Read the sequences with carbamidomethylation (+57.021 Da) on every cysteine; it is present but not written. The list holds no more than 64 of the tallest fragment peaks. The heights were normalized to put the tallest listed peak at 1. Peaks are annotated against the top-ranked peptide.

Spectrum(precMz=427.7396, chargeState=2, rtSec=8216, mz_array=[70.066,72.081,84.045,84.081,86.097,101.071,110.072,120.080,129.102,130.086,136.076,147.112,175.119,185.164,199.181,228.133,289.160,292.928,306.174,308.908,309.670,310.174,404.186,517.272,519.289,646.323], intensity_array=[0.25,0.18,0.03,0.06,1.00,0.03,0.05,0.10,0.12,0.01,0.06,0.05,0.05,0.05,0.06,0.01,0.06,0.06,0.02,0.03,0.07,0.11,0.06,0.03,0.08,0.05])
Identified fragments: 84.045 a1; 86.097 Imm-L/I; 101.071 Imm-Q; 175.119 y1; 289.160 y2; 404.186 y3; 517.272 y4
Best candidate: [Gln->pyro-Glu]-QLLIDNR (highly likely)
Calculated monoisotopic mass: 853.4658 Da; Share of listed intensity explained: 47%; Bonds covered: 4 of 6; Order not shown by the fragments: Q1-L3

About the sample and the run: The sample analysed here came from Pseudomonas putida KT2440. Experimental condition: strain: PaW85 (KT2440 isogenic); material: whole cells; genotype: truA deletion; medium: M9 glucose + casamino acids; time: mid-log phase. Enzyme: trypsin. The instrument used was LTQ Orbitrap XL.